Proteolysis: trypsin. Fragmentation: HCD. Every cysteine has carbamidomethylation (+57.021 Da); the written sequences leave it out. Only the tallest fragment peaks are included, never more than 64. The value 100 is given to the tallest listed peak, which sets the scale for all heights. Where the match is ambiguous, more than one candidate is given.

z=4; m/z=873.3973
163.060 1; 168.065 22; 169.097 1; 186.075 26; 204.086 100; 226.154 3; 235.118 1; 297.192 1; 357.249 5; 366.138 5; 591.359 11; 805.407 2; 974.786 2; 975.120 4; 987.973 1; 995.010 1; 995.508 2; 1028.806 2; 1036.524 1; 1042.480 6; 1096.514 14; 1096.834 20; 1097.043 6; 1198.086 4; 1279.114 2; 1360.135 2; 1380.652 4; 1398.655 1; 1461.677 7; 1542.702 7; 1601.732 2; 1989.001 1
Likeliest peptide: APKPVEMVEN[Glycan:HexNAc5Hex3]STDPHPIK
Confidence in the match: very likely, 90%
Modified residues: an N-glycan of composition HexNAc5Hex3 on N10
Precursor error: +0.3 ppm
Backbone bonds with an ion: 4 of 17
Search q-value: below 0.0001
Assigned peaks: 357.249 y3 +PIK; 591.359 y5 +PH; 169.097 b2 +AP; 297.192 b3 +K; 1398.655 b13; 1380.652 b13-H2O; 168.065 HexNAc-2H2O oxonium; 186.075 HexNAc-H2O oxonium; 204.086 HexNAc oxonium; 366.138 HexHexNAc oxonium; 995.010 Y0²⁺; 1198.086 Y2²⁺; 1279.114 Y3²⁺; 1360.135 Y4²⁺; 1989.001 Y0; 226.154 int(PK); 235.118 int(PH); 995.508 Y0²⁺ isotope